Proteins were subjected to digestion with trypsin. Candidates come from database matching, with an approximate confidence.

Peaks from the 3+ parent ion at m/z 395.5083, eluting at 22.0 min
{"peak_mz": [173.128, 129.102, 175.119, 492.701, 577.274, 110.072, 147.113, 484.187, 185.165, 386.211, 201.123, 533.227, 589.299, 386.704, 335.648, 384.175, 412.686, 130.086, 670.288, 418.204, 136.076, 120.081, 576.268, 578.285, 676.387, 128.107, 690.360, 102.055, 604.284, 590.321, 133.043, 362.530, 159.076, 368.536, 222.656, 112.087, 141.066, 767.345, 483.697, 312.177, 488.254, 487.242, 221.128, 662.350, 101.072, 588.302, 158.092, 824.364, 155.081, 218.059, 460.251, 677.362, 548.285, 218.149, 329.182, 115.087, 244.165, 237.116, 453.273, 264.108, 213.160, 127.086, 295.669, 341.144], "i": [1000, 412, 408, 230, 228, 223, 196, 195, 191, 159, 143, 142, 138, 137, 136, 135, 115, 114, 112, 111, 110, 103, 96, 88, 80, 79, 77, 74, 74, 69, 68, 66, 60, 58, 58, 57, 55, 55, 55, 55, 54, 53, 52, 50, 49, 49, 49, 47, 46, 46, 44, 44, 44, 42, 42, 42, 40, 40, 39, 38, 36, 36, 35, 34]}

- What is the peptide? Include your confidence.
  SIC(cam)GPHDQDR - 0.99

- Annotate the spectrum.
  101.072 imm(Q) | 110.072 imm(H) | 112.087 imm(R-NH3) | 127.086 internal GP-CO | 133.043 imm(C(cam)) | 155.081 internal GP | 158.092 y1-NH3 | 173.128 a2 | 175.119 y1 | 201.123 b2 | 218.059 internal C(cam)G | 335.648 y5++ | 384.175 y6++ | 412.686 y7++ | 418.204 y3 | 483.697 y8-H2O++ | 484.187 y8-NH3++ | 492.701 y8++ | 533.227 y4 | 670.288 y5 | 767.345 y6 | 824.364 y7

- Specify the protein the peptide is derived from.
  ATP-dependent translocase ABCB1 (Abcb1a, P21447), residues 667 to 676.